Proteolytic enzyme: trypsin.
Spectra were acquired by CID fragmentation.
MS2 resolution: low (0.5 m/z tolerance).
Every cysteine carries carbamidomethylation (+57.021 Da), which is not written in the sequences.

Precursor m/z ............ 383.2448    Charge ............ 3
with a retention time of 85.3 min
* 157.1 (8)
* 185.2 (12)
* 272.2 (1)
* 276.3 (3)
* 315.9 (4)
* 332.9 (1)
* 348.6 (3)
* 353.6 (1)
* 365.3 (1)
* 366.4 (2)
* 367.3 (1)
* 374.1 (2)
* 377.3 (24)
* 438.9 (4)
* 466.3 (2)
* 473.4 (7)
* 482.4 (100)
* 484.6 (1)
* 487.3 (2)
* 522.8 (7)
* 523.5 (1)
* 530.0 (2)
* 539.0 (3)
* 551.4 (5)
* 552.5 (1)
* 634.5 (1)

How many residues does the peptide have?
10 residues in total.

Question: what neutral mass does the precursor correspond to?
The value is 1146.713 Da, the product of (m/z − 1.00728) and 3.

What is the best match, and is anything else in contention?
AISLYLIAKR
Posterior probability: 99%

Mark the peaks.
a2 or y1-H2O	157.1
b2	185.2
parent-H2O+++	377.3
y7++	438.9
y8-H2O++	473.4
y8++	482.4
y9-H2O++	530.0
y9++	539.0

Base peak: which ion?
The peak at m/z 482.4 comes from y8++, that is, the last 8 residues (SLYLIAKR), charge 2+.

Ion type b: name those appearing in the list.
b2.

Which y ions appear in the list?
y7, y8 and y9.

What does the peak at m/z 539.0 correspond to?
Peak m/z 539.0 -> y9++: the last 9 residues (ISLYLIAKR), charge 2+.